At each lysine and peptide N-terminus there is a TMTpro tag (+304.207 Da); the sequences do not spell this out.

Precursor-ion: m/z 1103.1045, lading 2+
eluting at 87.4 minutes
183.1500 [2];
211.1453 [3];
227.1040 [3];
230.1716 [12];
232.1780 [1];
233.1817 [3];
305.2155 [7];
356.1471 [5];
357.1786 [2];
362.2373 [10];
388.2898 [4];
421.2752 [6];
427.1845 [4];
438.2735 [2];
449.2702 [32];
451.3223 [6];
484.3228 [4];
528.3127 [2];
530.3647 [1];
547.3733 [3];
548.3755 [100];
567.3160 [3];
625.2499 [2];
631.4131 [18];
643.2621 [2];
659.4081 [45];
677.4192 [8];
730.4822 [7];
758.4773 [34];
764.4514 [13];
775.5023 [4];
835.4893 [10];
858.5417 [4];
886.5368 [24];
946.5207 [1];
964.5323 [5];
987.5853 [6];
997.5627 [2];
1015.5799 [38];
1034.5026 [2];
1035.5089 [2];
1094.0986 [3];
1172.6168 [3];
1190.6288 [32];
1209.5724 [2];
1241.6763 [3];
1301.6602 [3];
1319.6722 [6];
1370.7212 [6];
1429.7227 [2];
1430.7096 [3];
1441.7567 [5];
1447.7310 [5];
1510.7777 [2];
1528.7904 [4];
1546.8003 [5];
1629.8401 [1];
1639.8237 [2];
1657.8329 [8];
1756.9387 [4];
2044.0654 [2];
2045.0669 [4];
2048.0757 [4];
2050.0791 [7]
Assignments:
548.38: y2
659.41: b4
1015.58: b7
758.48: b5
1190.63: y8
449.27: b2
886.54: b6
631.41: a4
764.45: y4
835.49: y5
362.24: b1
677.42: y3
1657.83: b13
305.22: cleaved tag
730.48: a5
987.59: a7
1370.72: b10
421.28: a2
1319.67: y9
451.32: y1
964.53: y6
1447.73: y10
1441.76: b11
1546.80: y11
356.15: int EPE
1756.94: y13
1528.79: b12
858.54: a6
427.18: int PEEA
1172.62: y8-H2O
567.32: int PIVQE
1241.68: b9
1430.71: y10-NH3
1301.66: y9-H2O
1094.10: p-H2O++
211.15: int PI
227.10: int EP
438.27: int PIVQ
1639.82: b13-H2O
643.26: int PEEASE
528.31: b3-H2O
1429.72: y10-H2O
357.18: int VQE
183.15: int PI-CO
997.56: b7-H2O
1510.78: b12-H2O
1629.84: a13
946.52: y6-H2O
530.36: y2-H2O
Peptide: GSPIVQEPEEASEPK
Confidence: firm
PTMs: only the fixed ones; Elemental formula: C84[13C]14H159N19[15N]4O33; Mass error: +5.6 ppm; Protein match: Ankyrin-2 (Ank2, Q8C8R3); Taxon: Mus musculus; Measured neutral mass: 2204.194 Da; Residues whose order the peaks leave open: P3-I4, P8-E9

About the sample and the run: The sample originates from Mus musculus. Digest: trypsin. Precursors were fragmented using HCD; instrument: Orbitrap Exploris 480.